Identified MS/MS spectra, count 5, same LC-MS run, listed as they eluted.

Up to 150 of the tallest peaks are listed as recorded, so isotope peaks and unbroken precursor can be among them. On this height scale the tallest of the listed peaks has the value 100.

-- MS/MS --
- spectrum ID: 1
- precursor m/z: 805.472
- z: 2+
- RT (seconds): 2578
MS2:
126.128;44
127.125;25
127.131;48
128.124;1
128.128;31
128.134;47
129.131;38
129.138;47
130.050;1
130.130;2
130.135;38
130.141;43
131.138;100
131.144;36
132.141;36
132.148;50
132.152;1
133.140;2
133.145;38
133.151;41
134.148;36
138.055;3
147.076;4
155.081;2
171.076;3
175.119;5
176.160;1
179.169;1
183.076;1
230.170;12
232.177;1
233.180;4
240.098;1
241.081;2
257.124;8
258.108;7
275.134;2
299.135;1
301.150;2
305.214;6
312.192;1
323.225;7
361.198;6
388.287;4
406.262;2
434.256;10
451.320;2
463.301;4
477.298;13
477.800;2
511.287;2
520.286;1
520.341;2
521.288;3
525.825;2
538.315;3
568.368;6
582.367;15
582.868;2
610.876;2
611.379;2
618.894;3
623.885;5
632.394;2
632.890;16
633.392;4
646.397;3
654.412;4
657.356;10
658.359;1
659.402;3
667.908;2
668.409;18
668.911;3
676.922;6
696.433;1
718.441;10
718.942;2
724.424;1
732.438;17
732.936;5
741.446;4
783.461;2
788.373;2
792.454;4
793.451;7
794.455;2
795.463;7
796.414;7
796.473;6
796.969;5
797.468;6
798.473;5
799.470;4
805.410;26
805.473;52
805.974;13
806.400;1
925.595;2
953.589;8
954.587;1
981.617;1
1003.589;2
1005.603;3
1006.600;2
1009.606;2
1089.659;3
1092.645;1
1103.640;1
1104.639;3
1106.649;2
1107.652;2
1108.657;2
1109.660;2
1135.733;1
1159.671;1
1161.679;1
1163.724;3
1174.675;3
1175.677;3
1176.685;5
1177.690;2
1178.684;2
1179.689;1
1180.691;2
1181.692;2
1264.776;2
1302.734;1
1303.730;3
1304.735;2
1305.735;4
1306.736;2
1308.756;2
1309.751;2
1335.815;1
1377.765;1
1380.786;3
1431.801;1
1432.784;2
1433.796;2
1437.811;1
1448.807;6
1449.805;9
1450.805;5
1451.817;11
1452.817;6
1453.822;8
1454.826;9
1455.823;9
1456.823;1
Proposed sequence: [TMTpro]-ESK[TMTpro]PLTAQQ - 99%
Intensity explained: 74% | Bond coverage: 8 of 8 | Order not shown by the fragments: none
Fragment matches: y1 at 147.076, y2 at 275.134, y6 at 657.356, y7 at 1089.659, y8 at 1176.685, b1 at 434.256, b2 at 521.288, b3 at 953.589, b4²⁺ at 525.825, b5 at 1163.724, b5²⁺ at 582.367, b6 at 1264.776, b6²⁺ at 632.890, b7 at 1335.815, b7²⁺ at 668.409, b8²⁺ at 732.438, y2-H2O at 257.124, y2-NH3 at 258.108, y8-NH3 at 1159.671, b6-H2O²⁺ at 623.885, b7-H2O²⁺ at 659.402, a1 at 406.262, a3 at 925.595, a5 at 1135.733, parent²⁺ at 805.473, TAQ internal at 301.150, PLT internal at 312.192, PLTAQ internal at 511.287, cleaved tag at 305.214, tag reporter at 126.128, tag reporter at 127.125, tag reporter at 127.131, tag reporter at 128.124, tag reporter at 128.128, tag reporter at 128.134, tag reporter at 129.131, tag reporter at 129.138, tag reporter at 130.130, tag reporter at 130.135, tag reporter at 130.141, tag reporter at 131.138, tag reporter at 131.144, tag reporter at 132.141, tag reporter at 132.148, tag reporter at 132.152, tag reporter at 133.140, tag reporter at 133.145, tag reporter at 133.151, tag reporter at 134.148, b5²⁺ iso1 at 582.868, b6²⁺ iso1 at 633.392, y6 iso1 at 658.359, b7²⁺ iso1 at 668.911, b8²⁺ iso1 at 732.936, parent²⁺ iso1 at 805.974, b3 iso1 at 954.587, y8 iso1 at 1177.690, y8 iso2 at 1178.684, y8 iso3 at 1179.689

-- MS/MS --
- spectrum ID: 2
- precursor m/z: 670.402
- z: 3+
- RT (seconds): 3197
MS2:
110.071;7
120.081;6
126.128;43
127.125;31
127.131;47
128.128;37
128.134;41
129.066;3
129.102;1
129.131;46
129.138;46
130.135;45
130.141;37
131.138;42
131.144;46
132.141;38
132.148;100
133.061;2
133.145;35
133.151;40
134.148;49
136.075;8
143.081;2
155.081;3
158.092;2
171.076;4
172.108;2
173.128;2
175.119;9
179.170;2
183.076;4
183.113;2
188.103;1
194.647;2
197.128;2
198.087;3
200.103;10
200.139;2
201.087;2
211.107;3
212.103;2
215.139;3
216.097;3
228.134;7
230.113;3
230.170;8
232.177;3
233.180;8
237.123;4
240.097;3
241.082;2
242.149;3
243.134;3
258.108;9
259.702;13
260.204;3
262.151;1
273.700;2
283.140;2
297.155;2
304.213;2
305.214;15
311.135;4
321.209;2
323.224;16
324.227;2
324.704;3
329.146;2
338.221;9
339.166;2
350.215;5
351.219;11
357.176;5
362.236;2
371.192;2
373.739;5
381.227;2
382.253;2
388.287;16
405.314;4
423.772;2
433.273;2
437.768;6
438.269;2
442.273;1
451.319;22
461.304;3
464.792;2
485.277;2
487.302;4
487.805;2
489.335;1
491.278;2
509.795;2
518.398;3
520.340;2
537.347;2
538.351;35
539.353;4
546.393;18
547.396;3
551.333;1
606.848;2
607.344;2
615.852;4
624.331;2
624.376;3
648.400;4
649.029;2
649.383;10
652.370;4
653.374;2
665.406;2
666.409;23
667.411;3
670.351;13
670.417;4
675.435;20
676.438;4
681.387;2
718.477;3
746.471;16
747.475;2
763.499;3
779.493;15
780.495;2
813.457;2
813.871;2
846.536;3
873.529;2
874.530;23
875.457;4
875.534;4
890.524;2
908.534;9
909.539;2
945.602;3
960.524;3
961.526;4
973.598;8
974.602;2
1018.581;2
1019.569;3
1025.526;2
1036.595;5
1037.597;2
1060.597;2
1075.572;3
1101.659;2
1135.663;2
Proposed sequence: K[TMTpro]LEAQVQELQSK[TMTpro] - 95%
Intensity explained: 82% | Bond coverage: 10 of 11 | Order not shown by the fragments: K1-L2
Fragment matches: y1 at 451.319, y2 at 538.351, y3 at 666.409, y4 at 779.493, y5 at 908.534, y6 at 1036.595, y7 at 1135.663, b2 at 546.393, b2²⁺ at 273.700, b3 at 675.435, b3²⁺ at 338.221, b4 at 746.471, b4²⁺ at 373.739, b5 at 874.530, b5²⁺ at 437.768, b6 at 973.598, b6²⁺ at 487.302, b7 at 1101.659, b7²⁺ at 551.333, b8²⁺ at 615.852, y2-H2O at 520.340, y3-H2O at 648.400, y3-NH3 at 649.383, y3-H2O²⁺ at 324.704, y5-H2O at 890.524, y6-H2O at 1018.581, y6-NH3 at 1019.569, y6-H2O²⁺ at 509.795, b8-H2O²⁺ at 606.848, a1 at 405.314, a2 at 518.398, a4 at 718.477, a5 at 846.536, a6 at 945.602, AQ-CO internal at 172.108, EA-H2O internal at 183.076, QS-CO internal at 188.103, QS-H2O internal at 198.087, AQ internal at 200.103, QV-CO internal at 200.139, EA internal at 201.087, LE-CO internal at 215.139, QS internal at 216.097, QV internal at 228.134, QE-CO internal at 230.113, QE-H2O internal at 240.097, LQ internal at 242.149, LE internal at 243.134, QE internal at 258.108, EAQ-H2O internal at 311.135, EAQ internal at 329.146, VQE-H2O internal at 339.166, VQE internal at 357.176, QEL internal at 371.192, cleaved tag at 305.214, tag reporter at 126.128, tag reporter at 127.125, tag reporter at 127.131, tag reporter at 128.128, tag reporter at 128.134, tag reporter at 129.131, tag reporter at 129.138, tag reporter at 130.135, tag reporter at 130.141, tag reporter at 131.138, tag reporter at 131.144, tag reporter at 132.141, tag reporter at 132.148, tag reporter at 133.145, tag reporter at 133.151, tag reporter at 134.148, b5²⁺ iso1 at 438.269, b6²⁺ iso1 at 487.805, y2 iso1 at 539.353, b2 iso1 at 547.396, b8-H2O²⁺ iso1 at 607.344, y3 iso1 at 667.411, b3 iso1 at 676.438, b4 iso1 at 747.475, y4 iso1 at 780.495, b5 iso1 at 875.534, y5 iso1 at 909.539, b6 iso1 at 974.602, y6 iso1 at 1037.597

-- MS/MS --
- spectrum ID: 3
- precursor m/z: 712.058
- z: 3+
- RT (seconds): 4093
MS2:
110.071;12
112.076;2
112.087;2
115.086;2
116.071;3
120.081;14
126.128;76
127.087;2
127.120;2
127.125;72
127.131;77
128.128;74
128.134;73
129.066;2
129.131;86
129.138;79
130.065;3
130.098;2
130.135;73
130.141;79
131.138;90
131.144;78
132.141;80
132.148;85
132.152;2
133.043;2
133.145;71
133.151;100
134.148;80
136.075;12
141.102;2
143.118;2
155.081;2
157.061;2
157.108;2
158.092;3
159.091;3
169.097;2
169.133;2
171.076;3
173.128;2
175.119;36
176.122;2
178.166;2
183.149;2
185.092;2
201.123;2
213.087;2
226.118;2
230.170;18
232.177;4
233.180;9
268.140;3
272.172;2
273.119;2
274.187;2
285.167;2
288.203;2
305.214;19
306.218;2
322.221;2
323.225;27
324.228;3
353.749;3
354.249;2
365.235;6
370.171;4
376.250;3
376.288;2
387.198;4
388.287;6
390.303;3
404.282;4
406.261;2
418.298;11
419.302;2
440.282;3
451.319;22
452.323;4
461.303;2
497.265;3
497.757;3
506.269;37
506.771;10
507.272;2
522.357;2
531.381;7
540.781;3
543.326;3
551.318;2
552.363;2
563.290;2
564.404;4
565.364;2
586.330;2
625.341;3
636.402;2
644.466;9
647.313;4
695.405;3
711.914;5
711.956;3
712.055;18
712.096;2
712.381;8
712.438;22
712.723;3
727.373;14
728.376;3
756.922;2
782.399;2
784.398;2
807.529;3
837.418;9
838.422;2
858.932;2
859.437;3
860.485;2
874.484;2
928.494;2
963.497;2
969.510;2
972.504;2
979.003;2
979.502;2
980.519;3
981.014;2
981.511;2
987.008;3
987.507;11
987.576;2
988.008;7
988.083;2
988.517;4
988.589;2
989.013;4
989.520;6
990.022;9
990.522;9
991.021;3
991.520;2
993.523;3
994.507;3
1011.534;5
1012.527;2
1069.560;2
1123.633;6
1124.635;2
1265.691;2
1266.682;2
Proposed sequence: [TMTpro]-LLIYSNN[Deamidated]QRPSGVPDR - 98%
Intensity explained: 80% | Bond coverage: 8 of 15 | Order not shown by the fragments: S5-N7, Q8-R9, P10-V13, P14-D15
Fragment matches: y1 at 175.119, y3 at 387.198, y7 at 727.373, y9 at 1011.534, y9²⁺ at 506.269, y15²⁺ at 858.932, b1 at 418.298, b2 at 531.381, b3 at 644.466, b4 at 807.529, b7 at 1123.633, b13²⁺ at 874.484, b15²⁺ at 980.519, y1-H2O at 157.108, y1-NH3 at 158.092, y2-NH3 at 273.119, y3-NH3 at 370.171, y9-H2O at 993.523, y9-NH3 at 994.507, y9-H2O²⁺ at 497.265, y9-NH3²⁺ at 497.757, a1 at 390.303, parent³⁺ at 712.055, R-NH3 immonium at 112.087, Y immonium at 136.075, cleaved tag at 305.214, tag reporter at 126.128, tag reporter at 127.120, tag reporter at 127.125, tag reporter at 127.131, tag reporter at 128.128, tag reporter at 128.134, tag reporter at 129.131, tag reporter at 129.138, tag reporter at 130.135, tag reporter at 130.141, tag reporter at 131.138, tag reporter at 131.144, tag reporter at 132.141, tag reporter at 132.148, tag reporter at 132.152, tag reporter at 133.145, tag reporter at 133.151, tag reporter at 134.148, y1 iso1 at 176.122, cleaved tag iso1 at 306.218, b1 iso1 at 419.302, y9²⁺ iso1 at 506.771, y9²⁺ iso2 at 507.272, y7 iso1 at 728.376, y15²⁺ iso1 at 859.437, b15²⁺ iso1 at 981.014, b15²⁺ iso2 at 981.511, b7 iso1 at 1124.635

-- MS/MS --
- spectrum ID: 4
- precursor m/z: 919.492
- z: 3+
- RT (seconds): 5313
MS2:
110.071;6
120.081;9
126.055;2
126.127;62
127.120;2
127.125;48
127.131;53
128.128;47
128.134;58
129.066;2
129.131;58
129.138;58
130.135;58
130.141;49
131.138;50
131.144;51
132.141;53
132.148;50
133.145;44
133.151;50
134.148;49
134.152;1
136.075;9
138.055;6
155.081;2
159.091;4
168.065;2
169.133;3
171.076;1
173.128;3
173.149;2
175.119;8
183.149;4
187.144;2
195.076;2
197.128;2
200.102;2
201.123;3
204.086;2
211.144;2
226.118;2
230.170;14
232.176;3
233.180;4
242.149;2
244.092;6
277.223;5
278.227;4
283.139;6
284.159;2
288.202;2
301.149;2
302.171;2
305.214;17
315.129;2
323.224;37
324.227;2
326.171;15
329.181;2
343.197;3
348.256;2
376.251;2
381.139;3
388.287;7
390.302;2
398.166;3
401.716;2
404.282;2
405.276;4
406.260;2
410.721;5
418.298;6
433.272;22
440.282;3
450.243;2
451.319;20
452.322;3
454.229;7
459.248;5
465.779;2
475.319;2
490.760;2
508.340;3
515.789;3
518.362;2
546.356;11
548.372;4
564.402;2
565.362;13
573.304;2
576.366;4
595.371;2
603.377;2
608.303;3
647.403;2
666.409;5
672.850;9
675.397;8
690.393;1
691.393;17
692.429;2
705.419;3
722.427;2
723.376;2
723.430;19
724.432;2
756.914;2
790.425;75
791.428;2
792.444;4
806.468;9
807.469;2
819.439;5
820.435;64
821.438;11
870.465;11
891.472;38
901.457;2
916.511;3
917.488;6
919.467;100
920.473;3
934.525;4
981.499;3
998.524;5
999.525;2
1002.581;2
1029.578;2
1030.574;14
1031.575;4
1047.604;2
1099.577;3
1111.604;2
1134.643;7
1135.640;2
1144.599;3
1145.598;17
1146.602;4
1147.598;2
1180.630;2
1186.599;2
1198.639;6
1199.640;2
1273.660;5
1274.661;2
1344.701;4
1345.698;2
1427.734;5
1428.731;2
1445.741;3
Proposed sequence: [TMTpro]-LGTDQ[Deamidated]PLDQATISLQM[Oxidation]GTNK[TMTpro] - 99%
Intensity explained: 70% | Bond coverage: 19 of 19 | Order not shown by the fragments: none
Fragment matches: y1 at 451.319, y2 at 565.362, y3 at 666.409, y4 at 723.430, y5 at 870.465, y6 at 998.524, y7 at 1111.604, y8 at 1198.639, b1 at 418.298, b2 at 475.319, b3 at 576.366, b4 at 691.393, b5 at 820.435, b6 at 917.488, b7 at 1030.574, b8 at 1145.598, b9 at 1273.660, b10 at 1344.701, b11 at 1445.741, y4-H2O at 705.419, y5-CH4SO at 806.468, y6-CH4SO at 934.525, y6-NH3 at 981.499, y6-H2O²⁺ at 490.760, y7-CH4SO at 1047.604, y8-CH4SO at 1134.643, y8-H2O at 1180.630, b11-H2O at 1427.734, a1 at 390.302, a3 at 548.372, a5 at 792.444, a7 at 1002.581, QAT-H2O internal at 283.139, TIS-H2O internal at 284.159, QAT internal at 301.149, TIS internal at 302.171, DQA internal at 315.129, PLD internal at 326.171, SLQ internal at 329.181, PLDQ internal at 454.229, cleaved tag at 305.214, tag reporter at 126.127, tag reporter at 127.120, tag reporter at 127.125, tag reporter at 127.131, tag reporter at 128.128, tag reporter at 128.134, tag reporter at 129.131, tag reporter at 129.138, tag reporter at 130.135, tag reporter at 130.141, tag reporter at 131.138, tag reporter at 131.144, tag reporter at 132.141, tag reporter at 132.148, tag reporter at 133.145, tag reporter at 133.151, tag reporter at 134.148, tag reporter at 134.152, y1 iso1 at 452.322, y4 iso1 at 724.432, y5-CH4SO iso1 at 807.469, b5 iso1 at 821.438, y6 iso1 at 999.525, b7 iso1 at 1031.575, y8-CH4SO iso1 at 1135.640, b8 iso1 at 1146.602, b8 iso2 at 1147.598, y8 iso1 at 1199.640, b9 iso1 at 1274.661, b10 iso1 at 1345.698, b11-H2O iso1 at 1428.731

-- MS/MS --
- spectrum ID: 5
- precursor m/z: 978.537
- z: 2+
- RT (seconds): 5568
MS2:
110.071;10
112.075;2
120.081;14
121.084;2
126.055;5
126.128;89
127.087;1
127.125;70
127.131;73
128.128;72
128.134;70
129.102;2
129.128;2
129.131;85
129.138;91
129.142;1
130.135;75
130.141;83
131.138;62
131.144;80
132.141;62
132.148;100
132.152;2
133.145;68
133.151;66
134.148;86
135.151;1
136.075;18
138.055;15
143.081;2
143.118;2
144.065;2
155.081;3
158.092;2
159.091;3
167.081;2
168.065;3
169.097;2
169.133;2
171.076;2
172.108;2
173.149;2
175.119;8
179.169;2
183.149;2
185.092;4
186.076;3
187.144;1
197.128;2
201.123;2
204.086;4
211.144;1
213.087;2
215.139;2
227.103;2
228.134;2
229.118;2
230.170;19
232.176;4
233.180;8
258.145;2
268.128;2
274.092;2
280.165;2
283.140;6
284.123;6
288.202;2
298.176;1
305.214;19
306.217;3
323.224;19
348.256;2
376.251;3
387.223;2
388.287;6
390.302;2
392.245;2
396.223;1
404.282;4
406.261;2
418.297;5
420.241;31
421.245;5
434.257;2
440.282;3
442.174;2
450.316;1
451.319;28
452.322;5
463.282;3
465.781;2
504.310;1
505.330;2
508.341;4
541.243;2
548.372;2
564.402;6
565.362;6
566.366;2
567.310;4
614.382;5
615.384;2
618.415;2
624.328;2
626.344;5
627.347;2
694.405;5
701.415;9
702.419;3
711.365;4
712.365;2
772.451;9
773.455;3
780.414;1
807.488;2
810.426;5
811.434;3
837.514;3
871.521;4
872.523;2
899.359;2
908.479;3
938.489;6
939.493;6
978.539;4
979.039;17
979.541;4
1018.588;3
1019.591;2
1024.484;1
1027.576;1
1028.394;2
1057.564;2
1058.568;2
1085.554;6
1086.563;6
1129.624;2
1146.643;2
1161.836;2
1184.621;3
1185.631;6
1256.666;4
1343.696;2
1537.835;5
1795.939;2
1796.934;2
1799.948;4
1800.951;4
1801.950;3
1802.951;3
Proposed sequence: [TMTpro]-N[Deamidated]FGSVQFVASYK[TMTpro] - 99%
Intensity explained: 82% | Bond coverage: 11 of 11 | Order not shown by the fragments: none
Fragment matches: y1 at 451.319, y2 at 614.382, y3 at 701.415, y4 at 772.451, y5 at 871.521, y6 at 1018.588, y7 at 1146.643, b1 at 420.241, b2 at 567.310, b3 at 624.328, b4 at 711.365, b5 at 810.426, b6 at 938.489, b7 at 1085.554, b8 at 1184.621, y7-NH3 at 1129.624, a1 at 392.245, a7 at 1057.564, parent²⁺ at 978.539, VAS internal at 258.145, F immonium at 120.081, Y immonium at 136.075, cleaved tag at 305.214, tag reporter at 126.128, tag reporter at 127.125, tag reporter at 127.131, tag reporter at 128.128, tag reporter at 128.134, tag reporter at 129.128, tag reporter at 129.131, tag reporter at 129.138, tag reporter at 129.142, tag reporter at 130.135, tag reporter at 130.141, tag reporter at 131.138, tag reporter at 131.144, tag reporter at 132.141, tag reporter at 132.148, tag reporter at 132.152, tag reporter at 133.145, tag reporter at 133.151, tag reporter at 134.148, tag reporter at 135.151, F immonium iso1 at 121.084, cleaved tag iso1 at 306.217, b1 iso1 at 421.245, y1 iso1 at 452.322, y2 iso1 at 615.384, y3 iso1 at 702.419, b4 iso1 at 712.365, y4 iso1 at 773.455, b5 iso1 at 811.434, y5 iso1 at 872.523, b6 iso1 at 939.493, y6 iso1 at 1019.591, a7 iso1 at 1058.568, b7 iso1 at 1086.563

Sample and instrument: The biological source of the sample is Homo sapiens. Proteolysis was carried out with trypsin. Recorded with HCD fragmentation (instrument: Orbitrap Exploris 480).